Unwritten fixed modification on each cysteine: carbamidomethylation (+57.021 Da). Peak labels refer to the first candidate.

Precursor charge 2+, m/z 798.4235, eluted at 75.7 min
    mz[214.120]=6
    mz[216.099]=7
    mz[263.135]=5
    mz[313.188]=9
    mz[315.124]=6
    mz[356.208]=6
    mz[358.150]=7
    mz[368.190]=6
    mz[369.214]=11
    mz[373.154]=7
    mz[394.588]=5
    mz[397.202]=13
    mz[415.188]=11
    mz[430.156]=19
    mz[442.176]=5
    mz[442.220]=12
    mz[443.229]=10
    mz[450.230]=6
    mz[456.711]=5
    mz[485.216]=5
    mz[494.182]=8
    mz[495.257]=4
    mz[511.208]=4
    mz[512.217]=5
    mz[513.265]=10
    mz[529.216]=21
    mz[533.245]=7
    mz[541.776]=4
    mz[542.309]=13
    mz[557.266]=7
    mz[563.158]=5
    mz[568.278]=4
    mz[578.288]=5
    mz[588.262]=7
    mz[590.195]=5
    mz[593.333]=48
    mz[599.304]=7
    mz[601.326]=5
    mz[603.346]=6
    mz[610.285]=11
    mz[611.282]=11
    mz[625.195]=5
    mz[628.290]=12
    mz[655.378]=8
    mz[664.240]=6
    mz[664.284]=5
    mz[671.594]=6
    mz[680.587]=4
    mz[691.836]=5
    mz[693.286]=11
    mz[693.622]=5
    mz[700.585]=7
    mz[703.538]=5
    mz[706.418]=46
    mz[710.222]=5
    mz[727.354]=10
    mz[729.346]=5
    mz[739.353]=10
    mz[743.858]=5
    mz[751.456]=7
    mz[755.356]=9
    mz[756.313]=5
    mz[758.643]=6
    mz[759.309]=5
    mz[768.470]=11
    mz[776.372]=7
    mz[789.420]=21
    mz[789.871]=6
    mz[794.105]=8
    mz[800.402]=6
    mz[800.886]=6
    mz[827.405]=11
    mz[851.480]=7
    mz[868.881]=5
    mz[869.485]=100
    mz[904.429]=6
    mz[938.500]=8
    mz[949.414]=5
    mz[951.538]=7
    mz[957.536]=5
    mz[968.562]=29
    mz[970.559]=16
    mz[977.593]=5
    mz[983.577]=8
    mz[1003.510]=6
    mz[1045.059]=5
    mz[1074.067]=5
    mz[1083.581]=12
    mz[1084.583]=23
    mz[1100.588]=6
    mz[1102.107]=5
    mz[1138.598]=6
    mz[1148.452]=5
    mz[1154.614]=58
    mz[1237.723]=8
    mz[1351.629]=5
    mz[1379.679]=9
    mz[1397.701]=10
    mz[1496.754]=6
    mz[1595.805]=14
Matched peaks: 313.188 (b3), 430.156 (internal NEAD), 495.257 (b5-H2O), 513.265 (b5), 593.333 (y5), 610.285 (b6-H2O), 628.290 (b6), 706.418 (y6), 727.354 (b7), 789.420 (p-H2O^2), 851.480 (y7-H2O), 869.485 (y7), 951.538 (y8-NH3), 968.562 (y8), 1003.510 (b9), 1083.581 (y9), 1154.614 (y10), 1379.679 (y12-H2O), 1397.701 (y12), 1496.754 (y13)
Possible sequences:
1) VVNEADVYITFGIR: 0.99
Modified residues: none
Molecular formula: C73H114N18O22
Explained intensity: 43%
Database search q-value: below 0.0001
Protein: Complement component 5 (C5, A0A0F6QMJ3)
Residues: 259-272
Taxon: Bos taurus

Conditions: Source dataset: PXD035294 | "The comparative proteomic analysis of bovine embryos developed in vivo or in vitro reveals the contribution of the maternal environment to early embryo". Source species: Bos taurus. Experimental condition: material: pool of 4 embryos; time: 8-12 cell stage. The enzyme used for digestion was trypsin. MS/MS acquired on timsTOF.